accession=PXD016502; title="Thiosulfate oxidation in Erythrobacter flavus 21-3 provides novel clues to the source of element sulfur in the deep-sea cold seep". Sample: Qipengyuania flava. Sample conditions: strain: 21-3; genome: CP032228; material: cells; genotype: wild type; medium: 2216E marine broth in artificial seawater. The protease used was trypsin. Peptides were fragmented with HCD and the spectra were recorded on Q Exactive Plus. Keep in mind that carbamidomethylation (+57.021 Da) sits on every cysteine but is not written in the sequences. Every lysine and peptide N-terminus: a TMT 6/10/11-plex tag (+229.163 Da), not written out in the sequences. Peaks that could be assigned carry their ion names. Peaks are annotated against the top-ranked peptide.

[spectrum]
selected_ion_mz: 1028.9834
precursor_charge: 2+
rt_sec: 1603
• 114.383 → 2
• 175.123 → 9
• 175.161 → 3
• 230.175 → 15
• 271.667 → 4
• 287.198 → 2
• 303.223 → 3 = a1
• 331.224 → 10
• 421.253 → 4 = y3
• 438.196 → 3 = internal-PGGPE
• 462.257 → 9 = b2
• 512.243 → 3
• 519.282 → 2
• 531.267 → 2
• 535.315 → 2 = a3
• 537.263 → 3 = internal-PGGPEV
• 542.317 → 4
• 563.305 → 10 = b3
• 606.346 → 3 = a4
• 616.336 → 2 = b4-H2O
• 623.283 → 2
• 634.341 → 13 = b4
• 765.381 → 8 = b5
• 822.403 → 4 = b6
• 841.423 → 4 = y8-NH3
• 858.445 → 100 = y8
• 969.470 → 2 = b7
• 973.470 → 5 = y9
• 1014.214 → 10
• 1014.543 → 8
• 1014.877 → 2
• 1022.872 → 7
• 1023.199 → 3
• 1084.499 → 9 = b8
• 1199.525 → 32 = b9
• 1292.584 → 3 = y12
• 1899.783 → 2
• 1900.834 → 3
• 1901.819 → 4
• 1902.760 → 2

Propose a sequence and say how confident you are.
TMTAMGFDDPGGPEVFR, probability 99%